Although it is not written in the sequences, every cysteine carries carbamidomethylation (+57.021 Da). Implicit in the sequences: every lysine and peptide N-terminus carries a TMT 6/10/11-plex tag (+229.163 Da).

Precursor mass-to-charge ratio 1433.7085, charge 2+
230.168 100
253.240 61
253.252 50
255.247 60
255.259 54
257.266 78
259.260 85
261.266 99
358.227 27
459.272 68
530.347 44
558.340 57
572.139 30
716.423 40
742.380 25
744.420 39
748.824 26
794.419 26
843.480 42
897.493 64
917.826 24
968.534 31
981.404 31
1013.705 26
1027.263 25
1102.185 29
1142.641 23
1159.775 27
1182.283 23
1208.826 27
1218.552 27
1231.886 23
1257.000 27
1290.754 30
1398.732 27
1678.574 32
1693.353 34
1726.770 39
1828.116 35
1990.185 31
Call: AGTVWVNCYDVFDAAAPFGGYK (confidence 90%)
Monoisotopic mass: 2865.4202 Da | Mass error: -6.2 ppm | Bond coverage: 7 of 21 | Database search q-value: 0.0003 | From protein: aldehyde dehydrogenase (NAD(+)) (MGAL_10B044664, A0A8B6CHV9) | Position in protein: 306-327 | Taxon: Mytilus galloprovincialis | Neutral mass: 2865.402 Da
Labelled peaks:
230.168 100 intact tag
253.240 61 none
253.252 50 none
255.247 60 none
255.259 54 none
257.266 78 none
259.260 85 none
261.266 99 none
358.227 27 b2
459.272 68 b3
530.347 44 a4
558.340 57 b4
572.139 30 none
716.423 40 a5
742.380 25 none
744.420 39 b5
748.824 26 none
794.419 26 none
843.480 42 b6
897.493 64 y6
917.826 24 none
968.534 31 y7
981.404 31 none
1013.705 26 none
1027.263 25 none
1102.185 29 none
1142.641 23 none
1159.775 27 none
1182.283 23 none
1208.826 27 none
1218.552 27 none
1231.886 23 none
1257.000 27 none
1290.754 30 none
1398.732 27 none
1678.574 32 none
1693.353 34 none
1726.770 39 none
1828.116 35 none
1990.185 31 none

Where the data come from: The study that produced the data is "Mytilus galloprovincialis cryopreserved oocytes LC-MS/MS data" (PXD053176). Species of origin: Mytilus galloprovincialis. The sample: material: oocytes; multiplexed conditions: seawater control, DMSO 1.5 M, ethylene glycol 1.5 M, each cryoprotectant with flash freezing or monitored slow freezing; fraction: 7. Proteins were proteolysed with trypsin. Instrument: LTQ Orbitrap Elite.